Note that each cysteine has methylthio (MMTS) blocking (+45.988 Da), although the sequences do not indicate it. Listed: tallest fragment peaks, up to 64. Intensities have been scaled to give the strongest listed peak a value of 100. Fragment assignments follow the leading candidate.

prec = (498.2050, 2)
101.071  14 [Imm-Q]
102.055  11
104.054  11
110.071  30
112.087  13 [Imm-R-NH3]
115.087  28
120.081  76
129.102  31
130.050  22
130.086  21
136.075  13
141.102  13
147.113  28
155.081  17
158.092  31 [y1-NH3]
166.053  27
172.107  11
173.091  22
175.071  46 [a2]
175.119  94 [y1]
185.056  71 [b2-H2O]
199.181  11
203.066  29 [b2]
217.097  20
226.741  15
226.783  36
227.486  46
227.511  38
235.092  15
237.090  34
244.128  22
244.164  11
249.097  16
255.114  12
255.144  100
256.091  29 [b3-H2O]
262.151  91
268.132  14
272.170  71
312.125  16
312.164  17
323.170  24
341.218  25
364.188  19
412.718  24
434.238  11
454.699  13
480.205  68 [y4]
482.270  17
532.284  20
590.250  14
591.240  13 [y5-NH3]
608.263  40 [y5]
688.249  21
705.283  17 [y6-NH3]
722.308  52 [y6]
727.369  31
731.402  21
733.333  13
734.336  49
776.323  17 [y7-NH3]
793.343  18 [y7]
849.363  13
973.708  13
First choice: DSANQGCVR (0.99)
Theoretical neutral mass: 994.3960 Da
Mass error: -0.6 ppm
Bonds covered: 5 of 8
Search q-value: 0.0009
From protein: Intermembrane lipid transfer protein VPS13C (VPS13C, Q709C8)
Residues: 3701-3709
Protein's organism: Homo sapiens

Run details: Sample source (organism): Homo sapiens. Experimental condition: strain: HEK293T; material: whole-cell lysate; extract: none (whole-cell digest); pool: Control-PEROXO and HA-PEROXO cells combined, high pH fractionated. For digestion, trypsin was used. The instrument in this experiment was Q Exactive HF-X.